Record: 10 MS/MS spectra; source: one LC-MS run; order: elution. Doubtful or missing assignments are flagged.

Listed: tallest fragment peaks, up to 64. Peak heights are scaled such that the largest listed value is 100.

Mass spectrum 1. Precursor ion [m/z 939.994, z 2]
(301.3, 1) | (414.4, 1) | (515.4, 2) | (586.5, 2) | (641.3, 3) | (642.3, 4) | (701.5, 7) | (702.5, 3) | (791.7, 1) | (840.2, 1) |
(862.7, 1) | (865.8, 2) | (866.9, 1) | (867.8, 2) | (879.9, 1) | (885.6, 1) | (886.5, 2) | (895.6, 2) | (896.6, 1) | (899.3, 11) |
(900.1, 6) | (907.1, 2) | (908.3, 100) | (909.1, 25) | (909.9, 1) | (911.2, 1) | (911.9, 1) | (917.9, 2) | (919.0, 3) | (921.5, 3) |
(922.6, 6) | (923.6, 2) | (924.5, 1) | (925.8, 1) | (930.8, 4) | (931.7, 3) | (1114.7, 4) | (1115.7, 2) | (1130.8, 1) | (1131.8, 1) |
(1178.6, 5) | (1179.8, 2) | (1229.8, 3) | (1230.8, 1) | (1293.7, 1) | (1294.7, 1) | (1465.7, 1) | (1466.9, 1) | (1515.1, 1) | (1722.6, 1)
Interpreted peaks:
m/z 1178.6: y10+
m/z 414.4: b2+ +[+229.1629]-AL
m/z 586.5: b4+ +TA
m/z 701.5: b5+ +D
m/z 930.8: b7+ +TQ
m/z 1229.8: b10+ +SIV
m/z 702.5: b5+ iso1
m/z 931.7: b7+ iso1
m/z 1179.8: y10+ iso1
m/z 1230.8: b10+ iso1
ID: [+229.1629]-ALTADTQSIVQM[+15.9949]AER
ID confidence: probable, 90%
Bonds covered: 5 of 14 | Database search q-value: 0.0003 | Source protein: Uncharacterized protein (Synpcc7942_2447, Q31KE2) | Taxon: Synechococcus elongatus

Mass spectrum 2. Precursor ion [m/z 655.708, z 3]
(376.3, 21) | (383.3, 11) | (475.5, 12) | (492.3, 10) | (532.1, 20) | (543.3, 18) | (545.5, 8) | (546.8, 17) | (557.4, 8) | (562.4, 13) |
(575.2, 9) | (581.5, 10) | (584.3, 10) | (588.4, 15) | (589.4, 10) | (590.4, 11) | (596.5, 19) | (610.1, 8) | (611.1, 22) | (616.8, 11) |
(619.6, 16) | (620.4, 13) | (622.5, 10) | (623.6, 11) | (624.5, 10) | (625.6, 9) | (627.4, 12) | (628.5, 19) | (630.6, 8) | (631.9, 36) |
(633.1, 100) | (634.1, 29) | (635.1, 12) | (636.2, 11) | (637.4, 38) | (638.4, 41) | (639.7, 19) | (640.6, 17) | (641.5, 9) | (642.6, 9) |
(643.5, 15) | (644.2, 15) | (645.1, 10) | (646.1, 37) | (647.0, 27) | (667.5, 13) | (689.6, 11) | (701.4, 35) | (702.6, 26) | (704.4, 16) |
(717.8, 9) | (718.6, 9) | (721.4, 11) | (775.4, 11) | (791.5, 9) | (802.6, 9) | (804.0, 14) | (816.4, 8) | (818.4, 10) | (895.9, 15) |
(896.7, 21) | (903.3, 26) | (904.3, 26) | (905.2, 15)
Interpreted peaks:
m/z 588.4: y5+
m/z 701.4: y6+ +L
m/z 816.4: y7+ +D
m/z 903.3: y8+ +S
m/z 475.5: b6++
m/z 532.1: b7++ +I
m/z 633.1: b9++ +SD
m/z 689.6: b10++ +L
ID: [+229.1629]-HRLEALISDLGLQDR
ID confidence: secure, 99%
Bonds covered: 5 of 14 | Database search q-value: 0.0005 | Source protein: Glycosyltransferase (Synpcc7942_1902, Q31LY7) | Taxon: Synechococcus elongatus

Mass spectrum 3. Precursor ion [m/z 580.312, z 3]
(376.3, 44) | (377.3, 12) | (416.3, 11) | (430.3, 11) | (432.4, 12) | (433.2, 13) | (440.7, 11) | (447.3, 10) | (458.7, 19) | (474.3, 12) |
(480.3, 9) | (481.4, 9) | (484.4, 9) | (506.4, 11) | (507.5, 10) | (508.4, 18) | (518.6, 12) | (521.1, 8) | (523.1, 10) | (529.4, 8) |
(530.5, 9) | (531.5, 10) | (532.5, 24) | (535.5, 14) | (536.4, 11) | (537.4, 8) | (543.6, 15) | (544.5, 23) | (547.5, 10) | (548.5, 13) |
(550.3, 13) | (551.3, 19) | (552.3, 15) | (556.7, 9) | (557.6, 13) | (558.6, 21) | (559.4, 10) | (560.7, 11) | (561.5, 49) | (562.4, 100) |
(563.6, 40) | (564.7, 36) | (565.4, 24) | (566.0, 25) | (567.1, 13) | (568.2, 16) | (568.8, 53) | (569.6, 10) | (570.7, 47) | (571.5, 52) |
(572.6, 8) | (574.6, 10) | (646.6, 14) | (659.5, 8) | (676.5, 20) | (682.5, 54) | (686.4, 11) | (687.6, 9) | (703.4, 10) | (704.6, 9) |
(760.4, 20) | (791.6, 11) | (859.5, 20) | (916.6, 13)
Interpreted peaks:
m/z 376.3: y1+ +K[+229.1629]
m/z 562.4: y2+ +W
m/z 676.5: y3+ +N
m/z 416.3: b2+ +[+229.1629]-DA
m/z 703.4: b5+ +DTA
m/z 760.4: b6+ +G
m/z 859.5: b7+ +V
m/z 430.3: b7++
m/z 532.5: b9++ +GF
m/z 682.5: b11++ +NW
m/z 377.3: y1+ iso1
ID: [+229.1629]-DADTAGVGFNWK[+229.1629]
ID confidence: secure, 99%
Bonds covered: 7 of 11 | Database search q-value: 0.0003

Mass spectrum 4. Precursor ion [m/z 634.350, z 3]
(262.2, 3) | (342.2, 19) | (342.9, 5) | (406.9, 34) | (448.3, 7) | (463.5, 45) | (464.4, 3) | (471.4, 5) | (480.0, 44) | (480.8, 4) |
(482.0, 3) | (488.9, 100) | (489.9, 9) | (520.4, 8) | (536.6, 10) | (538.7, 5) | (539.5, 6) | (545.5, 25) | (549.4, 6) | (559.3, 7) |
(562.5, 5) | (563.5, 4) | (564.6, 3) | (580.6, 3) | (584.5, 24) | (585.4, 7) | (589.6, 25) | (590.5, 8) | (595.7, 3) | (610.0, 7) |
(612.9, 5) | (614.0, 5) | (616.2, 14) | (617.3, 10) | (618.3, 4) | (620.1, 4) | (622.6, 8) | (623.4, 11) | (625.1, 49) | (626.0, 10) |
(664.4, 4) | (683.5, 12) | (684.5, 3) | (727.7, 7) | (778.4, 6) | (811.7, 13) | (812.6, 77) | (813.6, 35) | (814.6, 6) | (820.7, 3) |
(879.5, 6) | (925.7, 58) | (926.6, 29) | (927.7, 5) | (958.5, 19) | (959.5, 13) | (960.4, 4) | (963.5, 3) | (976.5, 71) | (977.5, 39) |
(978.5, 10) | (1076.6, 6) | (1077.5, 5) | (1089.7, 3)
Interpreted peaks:
m/z 262.2: y2+ +SR
m/z 448.3: y3+ +W
m/z 549.4: y4+ +T
m/z 664.4: y5+ +D
m/z 778.4: y6+ +N
m/z 879.5: y7+ +T
m/z 976.5: y8+ +P
m/z 488.9: y8++
m/z 1089.7: y9+ +L
m/z 545.5: y9++
m/z 610.0: y10++ +E
m/z 471.4: b2+ +[+229.1629]-IQ
m/z 584.5: b3+ +I
m/z 683.5: b4+ +V
m/z 812.6: b5+ +E
m/z 406.9: b5++
m/z 925.7: b6+ +L
m/z 463.5: b6++
m/z 562.5: b8++ +PT
m/z 727.7: b11++ +NDT
m/z 820.7: b12++ +W
m/z 958.5: y8-H2O+
m/z 480.0: y8-H2O++
m/z 811.7: b12-H2O++
m/z 585.4: b3+ iso1
m/z 684.5: b4+ iso1
m/z 813.6: b5+ iso1
m/z 926.6: b6+ iso1
m/z 959.5: y8-H2O+ iso1
m/z 977.5: y8+ iso1
ID: [+229.1629]-IQIVELPTNDTWSR
ID confidence: secure, 99%
Bonds covered: 11 of 13 | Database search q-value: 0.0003 | Source protein: Agmatine deiminase (Synpcc7942_2402, Q31KI7) | Taxon: Synechococcus elongatus

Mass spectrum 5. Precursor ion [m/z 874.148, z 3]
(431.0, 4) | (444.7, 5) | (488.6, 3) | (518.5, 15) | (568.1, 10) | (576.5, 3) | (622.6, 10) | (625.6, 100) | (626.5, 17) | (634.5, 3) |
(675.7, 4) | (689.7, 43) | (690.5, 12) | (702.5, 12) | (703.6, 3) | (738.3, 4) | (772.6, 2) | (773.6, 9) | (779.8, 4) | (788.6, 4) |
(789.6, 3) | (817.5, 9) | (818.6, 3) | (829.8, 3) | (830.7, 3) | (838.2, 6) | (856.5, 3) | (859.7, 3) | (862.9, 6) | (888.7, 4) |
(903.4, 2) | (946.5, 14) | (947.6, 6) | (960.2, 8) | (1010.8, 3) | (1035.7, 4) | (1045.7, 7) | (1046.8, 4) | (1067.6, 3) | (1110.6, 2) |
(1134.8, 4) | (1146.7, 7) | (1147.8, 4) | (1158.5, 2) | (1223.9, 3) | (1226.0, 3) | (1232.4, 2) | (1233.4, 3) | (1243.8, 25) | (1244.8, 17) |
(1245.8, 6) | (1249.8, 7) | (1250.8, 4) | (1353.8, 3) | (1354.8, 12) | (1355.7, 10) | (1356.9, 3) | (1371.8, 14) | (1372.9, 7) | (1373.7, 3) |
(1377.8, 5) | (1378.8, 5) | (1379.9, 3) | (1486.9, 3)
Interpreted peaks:
m/z 702.5: y6+
m/z 817.5: y7+ +D
m/z 946.5: y8+ +E
m/z 1045.7: y9+ +V
m/z 1146.7: y10+ +T
m/z 1243.8: y11+ +P
m/z 622.6: y11++
m/z 1371.8: y12+ +Q
m/z 1486.9: y13+ +D
m/z 888.7: b5+
m/z 1035.7: b6+ +F
m/z 518.5: b6++
m/z 1134.8: b7+ +V
m/z 568.1: b7++
m/z 1249.8: b8+ +D
m/z 625.6: b8++
m/z 1377.8: b9+ +Q
m/z 689.7: b9++
m/z 788.6: b11++ +PT
m/z 838.2: b12++ +V
m/z 960.2: b14++ +ED
m/z 1010.8: b15++ +T
m/z 1110.6: b17++ +IS
m/z 1223.9: b19++ +IL
m/z 1353.8: y12-H2O+
m/z 1354.8: y12-NH3+
m/z 703.6: y6+ iso1
m/z 818.6: y7+ iso1
m/z 947.6: y8+ iso1
m/z 1046.8: y9+ iso1
m/z 1147.8: y10+ iso1
m/z 1244.8: y11+ iso1
m/z 1250.8: b8+ iso1
m/z 1355.7: y12-NH3+ iso1
m/z 1372.9: y12+ iso1
m/z 1378.8: b9+ iso1
ID: [+229.1629]-RFQQVFVDQPTVEDTISILR
ID confidence: secure, 99%
Bonds covered: 13 of 19 | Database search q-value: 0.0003

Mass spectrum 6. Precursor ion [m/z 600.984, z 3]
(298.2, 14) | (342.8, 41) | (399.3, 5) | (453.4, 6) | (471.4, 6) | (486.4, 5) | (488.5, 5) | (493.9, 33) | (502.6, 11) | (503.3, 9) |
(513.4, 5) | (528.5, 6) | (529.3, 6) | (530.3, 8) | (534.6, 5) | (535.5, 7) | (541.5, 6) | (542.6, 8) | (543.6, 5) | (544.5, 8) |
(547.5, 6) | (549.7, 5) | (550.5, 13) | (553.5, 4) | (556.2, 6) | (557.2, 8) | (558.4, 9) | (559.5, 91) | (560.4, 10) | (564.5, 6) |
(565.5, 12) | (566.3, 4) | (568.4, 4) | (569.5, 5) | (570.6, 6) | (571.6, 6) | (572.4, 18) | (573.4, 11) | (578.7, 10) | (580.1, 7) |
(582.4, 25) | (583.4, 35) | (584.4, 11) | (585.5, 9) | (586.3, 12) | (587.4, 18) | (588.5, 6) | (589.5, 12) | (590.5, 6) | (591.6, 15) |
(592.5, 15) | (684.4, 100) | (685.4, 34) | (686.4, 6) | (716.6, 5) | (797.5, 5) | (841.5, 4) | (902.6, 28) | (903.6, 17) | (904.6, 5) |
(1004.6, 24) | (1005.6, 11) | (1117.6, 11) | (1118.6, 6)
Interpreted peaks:
m/z 587.4: y5+
m/z 684.4: y6+ +P
m/z 342.8: y6++
m/z 797.5: y7+ +L
m/z 399.3: y7++
m/z 841.5: b5+
m/z 1004.6: b6+ +Y
m/z 502.6: b6++
m/z 1117.6: b7+ +L
m/z 559.5: b7++
m/z 493.9: b6-H2O++
m/z 550.5: b7-H2O++
m/z 588.5: y5+ iso1
m/z 685.4: y6+ iso1
m/z 1005.6: b6+ iso1
m/z 1118.6: b7+ iso1
ID: [+229.1629]-FETFSYLPPLSDR
ID confidence: probable, 90%
Bonds covered: 4 of 12 | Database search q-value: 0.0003 | Source protein: Ribulose bisphosphate carboxylase small subunit (cbbS, Q31NB2) | Taxon: Synechococcus elongatus

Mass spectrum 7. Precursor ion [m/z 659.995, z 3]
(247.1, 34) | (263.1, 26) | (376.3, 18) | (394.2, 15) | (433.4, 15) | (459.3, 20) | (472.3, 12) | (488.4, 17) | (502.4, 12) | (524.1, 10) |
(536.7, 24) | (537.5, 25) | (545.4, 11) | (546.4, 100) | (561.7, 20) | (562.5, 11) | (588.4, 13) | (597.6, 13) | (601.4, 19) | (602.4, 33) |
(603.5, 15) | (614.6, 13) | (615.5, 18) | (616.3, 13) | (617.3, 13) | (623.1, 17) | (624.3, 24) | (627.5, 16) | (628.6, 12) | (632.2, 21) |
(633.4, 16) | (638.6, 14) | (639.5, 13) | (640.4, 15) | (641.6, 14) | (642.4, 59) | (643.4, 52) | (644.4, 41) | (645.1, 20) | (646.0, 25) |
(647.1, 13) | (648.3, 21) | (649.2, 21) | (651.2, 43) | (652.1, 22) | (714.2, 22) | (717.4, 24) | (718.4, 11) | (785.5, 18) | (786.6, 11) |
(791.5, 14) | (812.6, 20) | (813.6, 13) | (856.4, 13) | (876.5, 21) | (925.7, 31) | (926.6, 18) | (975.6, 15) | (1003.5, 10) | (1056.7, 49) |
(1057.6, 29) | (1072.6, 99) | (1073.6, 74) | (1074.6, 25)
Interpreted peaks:
m/z 472.3: y3+ +HC[+57.0215]R
m/z 601.4: y4+ +E
m/z 714.2: y5+ +L
m/z 785.5: y6+ +A
m/z 856.4: y7+ +A
m/z 1003.5: y8+ +F
m/z 502.4: y8++
m/z 876.5: b6+
m/z 975.6: b7+ +V
m/z 488.4: b7++
m/z 597.6: b9++ +FA
m/z 786.6: y6+ iso1
ID: [+229.1629]-GTPEFDVFAALEHC[+57.0215]R
ID confidence: probable, 90%
Bonds covered: 7 of 14 | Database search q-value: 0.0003

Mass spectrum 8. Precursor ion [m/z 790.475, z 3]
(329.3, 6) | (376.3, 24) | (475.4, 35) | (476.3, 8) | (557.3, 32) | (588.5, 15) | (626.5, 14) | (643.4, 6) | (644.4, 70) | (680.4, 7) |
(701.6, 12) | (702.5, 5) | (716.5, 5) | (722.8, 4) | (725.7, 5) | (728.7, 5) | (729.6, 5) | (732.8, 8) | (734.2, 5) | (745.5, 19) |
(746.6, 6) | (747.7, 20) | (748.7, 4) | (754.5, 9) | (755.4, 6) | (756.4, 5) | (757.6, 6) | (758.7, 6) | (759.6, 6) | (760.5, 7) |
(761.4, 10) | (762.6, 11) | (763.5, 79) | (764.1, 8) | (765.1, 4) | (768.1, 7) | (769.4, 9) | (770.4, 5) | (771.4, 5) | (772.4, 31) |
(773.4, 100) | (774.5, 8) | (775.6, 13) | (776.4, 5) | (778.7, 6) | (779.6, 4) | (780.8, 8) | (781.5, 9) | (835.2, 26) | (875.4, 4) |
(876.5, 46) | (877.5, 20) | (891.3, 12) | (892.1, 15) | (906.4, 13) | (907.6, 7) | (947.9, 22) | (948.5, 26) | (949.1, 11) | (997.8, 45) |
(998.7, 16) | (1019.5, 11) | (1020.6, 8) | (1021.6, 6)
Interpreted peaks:
m/z 376.3: y1+ +K[+229.1629]
m/z 475.4: y2+ +V
m/z 588.5: y3+ +I
m/z 701.6: y4+ +L
m/z 747.7: y11++
m/z 763.5: b5+
m/z 876.5: b6+ +L
m/z 835.2: b13++
m/z 948.5: b15++ +LI
m/z 997.8: b16++ +V
m/z 745.5: b5-H2O+
m/z 769.4: b12-H2O++
m/z 476.3: y2+ iso1
m/z 702.5: y4+ iso1
m/z 746.6: b5-H2O+ iso1
m/z 877.5: b6+ iso1
ID: [+229.1629]-DTVFALPPLDEQILIVK[+229.1629]
ID confidence: probable, 90%
Bonds covered: 6 of 16 | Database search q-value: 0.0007

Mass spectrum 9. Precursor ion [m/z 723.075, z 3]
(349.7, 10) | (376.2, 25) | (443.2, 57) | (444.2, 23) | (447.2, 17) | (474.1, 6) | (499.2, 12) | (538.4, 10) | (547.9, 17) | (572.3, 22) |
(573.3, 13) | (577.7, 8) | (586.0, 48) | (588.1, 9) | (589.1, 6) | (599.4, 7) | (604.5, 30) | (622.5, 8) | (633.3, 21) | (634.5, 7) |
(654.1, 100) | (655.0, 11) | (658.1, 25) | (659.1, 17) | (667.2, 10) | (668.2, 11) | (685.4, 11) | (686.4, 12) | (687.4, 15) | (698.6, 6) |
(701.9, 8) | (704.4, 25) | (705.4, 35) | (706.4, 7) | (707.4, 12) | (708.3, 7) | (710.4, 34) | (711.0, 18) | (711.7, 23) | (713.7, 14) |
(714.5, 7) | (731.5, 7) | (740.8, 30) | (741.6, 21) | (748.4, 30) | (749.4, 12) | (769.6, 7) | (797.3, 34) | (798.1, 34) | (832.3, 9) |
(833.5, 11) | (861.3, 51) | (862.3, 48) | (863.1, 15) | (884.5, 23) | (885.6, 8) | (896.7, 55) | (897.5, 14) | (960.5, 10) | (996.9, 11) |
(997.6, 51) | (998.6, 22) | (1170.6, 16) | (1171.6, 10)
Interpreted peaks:
m/z 376.2: y3+ +NSR
m/z 447.2: y4+ +A
m/z 633.3: y5+ +W
m/z 748.4: y6+ +D
m/z 861.3: y7+ +I
m/z 960.5: y8+ +V
m/z 1170.6: y10+ +PL
m/z 586.0: y10++
m/z 599.4: b3+ +[+229.1629]-QQL
m/z 698.6: b4+ +V
m/z 769.6: b5+ +A
m/z 884.5: b6+ +D
m/z 997.6: b7+ +L
m/z 547.9: b8++ +P
m/z 604.5: b9++ +L
m/z 654.1: b10++ +V
m/z 710.4: b11++ +I
m/z 896.7: b14++ +DWA
m/z 634.5: y5+ iso1
m/z 749.4: y6+ iso1
m/z 885.6: b6+ iso1
m/z 998.6: b7+ iso1
m/z 1171.6: y10+ iso1
ID: [+229.1629]-QQLVADLPLVIDWANSR
ID confidence: secure, 99%
Bonds covered: 12 of 16 | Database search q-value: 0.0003 | Source protein: DNA polymerase III, alpha subunit / Intein (Synpcc7942_0570, Q31QR7) | Taxon: Synechococcus elongatus

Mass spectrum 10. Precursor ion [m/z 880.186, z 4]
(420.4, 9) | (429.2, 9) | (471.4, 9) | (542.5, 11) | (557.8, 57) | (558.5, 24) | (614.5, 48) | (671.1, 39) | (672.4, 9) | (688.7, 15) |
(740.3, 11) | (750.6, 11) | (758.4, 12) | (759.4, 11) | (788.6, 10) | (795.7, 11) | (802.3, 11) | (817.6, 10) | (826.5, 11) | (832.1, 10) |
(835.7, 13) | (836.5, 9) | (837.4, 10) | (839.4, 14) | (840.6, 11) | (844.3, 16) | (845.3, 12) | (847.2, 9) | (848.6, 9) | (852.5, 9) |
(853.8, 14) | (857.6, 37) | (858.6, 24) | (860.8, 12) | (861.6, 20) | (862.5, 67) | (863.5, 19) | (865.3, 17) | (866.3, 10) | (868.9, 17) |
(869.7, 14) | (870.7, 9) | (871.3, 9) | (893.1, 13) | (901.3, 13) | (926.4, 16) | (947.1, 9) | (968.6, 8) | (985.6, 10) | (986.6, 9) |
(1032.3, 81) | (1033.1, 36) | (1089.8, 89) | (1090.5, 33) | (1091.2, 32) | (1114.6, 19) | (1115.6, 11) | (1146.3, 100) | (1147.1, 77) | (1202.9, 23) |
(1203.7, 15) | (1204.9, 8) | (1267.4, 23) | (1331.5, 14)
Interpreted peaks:
m/z 1032.3: y18++
m/z 1089.8: y19++ +D
m/z 1146.3: y20++ +L
m/z 1202.9: y21++ +I
m/z 802.3: y21+++
m/z 1267.4: y22++ +E
m/z 1331.5: y23++ +Q
m/z 471.4: b2+ +[+229.1629]-QI
m/z 542.5: b3+ +A
m/z 758.4: b5+ +ES
m/z 857.6: b6+ +V
m/z 985.6: b7+ +Q
m/z 1114.6: b8+ +E
m/z 614.5: b9++ +I
m/z 740.3: b5-H2O+
m/z 671.1: b4+ or b10++
m/z 858.6: b6+ iso1
m/z 1115.6: b8+ iso1
ID: [+229.1629]-QIAESVQEILDPQGVAVVMEATHM[+15.9949]C[+57.0215]MVMR
ID confidence: uncertain, 40%
Other possibilities: [+229.1629]-QIAESVQEILDPQGVAVVMEATHMC[+57.0215]M[+15.9949]VMR, outside chance, 20%; [+229.1629]-QIAESVQEILDPQGVAVVM[+15.9949]EATHMC[+57.0215]MVMR, outside chance, 20%; [+229.1629]-QIAESVQEILDPQGVAVVMEATHMC[+57.0215]MVM[+15.9949]R, outside chance, 10%
The doubt is over which residue is modified.
Source protein: GTP cyclohydrolase 1 (folE, Q54769) | Taxon: Synechococcus elongatus

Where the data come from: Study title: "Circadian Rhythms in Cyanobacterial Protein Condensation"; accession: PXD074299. The specimen is from Synechococcus elongatus PCC 7942 = FACHB-805. Pellet and supernatant proteins chloroform-methanol extracted, trypsin digested, TMT labelled and fractionated; nano C18 Reprosil column, 180 min ACN gradient, Orbitrap Fusion Lumos DDA top20 HCD. The proteins had been digested by trypsin. Instrument used: Orbitrap Fusion Lumos. Fragmentation used: CID. The fragment scans are low resolution (about ±0.5 m/z).